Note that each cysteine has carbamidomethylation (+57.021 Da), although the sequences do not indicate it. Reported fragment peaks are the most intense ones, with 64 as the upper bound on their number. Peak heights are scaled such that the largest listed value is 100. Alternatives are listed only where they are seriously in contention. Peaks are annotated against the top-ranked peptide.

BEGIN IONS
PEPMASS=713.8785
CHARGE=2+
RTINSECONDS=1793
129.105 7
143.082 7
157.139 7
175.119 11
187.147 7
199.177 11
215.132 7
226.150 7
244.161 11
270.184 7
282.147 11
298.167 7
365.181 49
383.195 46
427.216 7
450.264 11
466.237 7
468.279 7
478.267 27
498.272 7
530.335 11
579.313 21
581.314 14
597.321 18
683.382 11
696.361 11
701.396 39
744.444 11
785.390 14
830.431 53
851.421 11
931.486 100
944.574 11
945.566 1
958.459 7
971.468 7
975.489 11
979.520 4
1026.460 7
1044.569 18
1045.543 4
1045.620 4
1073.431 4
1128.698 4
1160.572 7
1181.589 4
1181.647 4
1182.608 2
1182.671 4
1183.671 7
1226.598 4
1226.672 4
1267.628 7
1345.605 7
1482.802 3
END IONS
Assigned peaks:
175.119: y1
530.335: y4
701.396: y6
830.431: y7
931.486: y8
466.237: y8^2+
1044.569: y9
282.147: b3
383.195: b4
597.321: b6
1026.460: b10
683.382: y6-18
365.181: b4-18
478.267: b5-18
579.313: b6-18
Interpretation: [Gln->pyro-Glu]-QGITLTEGNELLR
Confidence: 99%
Monoisotopic mass: 1425.7464 Da
Mass error: -2.7 ppm
Intensity explained: 61%
Cleavages seen: 8 of 12
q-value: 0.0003
Observed mass: 1425.742 Da
Residues whose order the peaks leave open: Q1-I3, G8-N9

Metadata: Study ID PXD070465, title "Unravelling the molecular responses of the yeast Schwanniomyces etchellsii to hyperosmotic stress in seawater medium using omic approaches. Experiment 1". Conditions of this sample: organism: Schwanniomyces etchellsii; strain: CECT 11406; material: yeast cells. Digest: trypsin. The mass spectrometer used for acquisition was TripleTOF 6600+.